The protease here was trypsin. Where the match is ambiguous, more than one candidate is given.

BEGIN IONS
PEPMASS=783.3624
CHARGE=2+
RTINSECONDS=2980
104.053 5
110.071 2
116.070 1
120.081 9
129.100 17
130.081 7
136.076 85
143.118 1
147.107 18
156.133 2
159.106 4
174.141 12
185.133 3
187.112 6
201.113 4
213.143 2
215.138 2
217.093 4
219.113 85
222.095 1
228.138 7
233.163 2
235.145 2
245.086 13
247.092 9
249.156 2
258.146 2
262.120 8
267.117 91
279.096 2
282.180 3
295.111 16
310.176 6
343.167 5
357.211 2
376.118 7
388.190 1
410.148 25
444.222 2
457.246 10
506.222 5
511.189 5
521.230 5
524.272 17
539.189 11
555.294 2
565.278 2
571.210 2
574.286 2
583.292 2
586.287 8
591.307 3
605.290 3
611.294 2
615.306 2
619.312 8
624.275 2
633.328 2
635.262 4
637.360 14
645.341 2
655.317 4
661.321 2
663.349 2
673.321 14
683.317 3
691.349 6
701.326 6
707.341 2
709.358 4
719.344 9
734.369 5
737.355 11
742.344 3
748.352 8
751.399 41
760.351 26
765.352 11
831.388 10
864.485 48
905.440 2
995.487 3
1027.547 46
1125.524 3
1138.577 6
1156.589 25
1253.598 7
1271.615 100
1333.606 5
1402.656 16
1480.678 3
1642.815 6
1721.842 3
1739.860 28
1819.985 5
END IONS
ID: YMDEYLNLDYVK - very high
PTMs: none
Explained intensity: 51%
Cleavages seen: 8 of 11
Residues the ladder does not order: D9-K12
Marked peaks: y10 (1271.615); a2 (267.117); imm(Y) (136.076); y7 (864.485); y8 (1027.547); y6 (751.399); y9 (1156.589); y4 (524.272); y11 (1402.656); b2 (295.111); y5 (637.360); y10-H2O (1253.598); internal MDE (376.118); y9-H2O (1138.577); y6-NH3 (734.369); imm(M) (104.053); internal NLDY (506.222); internal DY (279.096)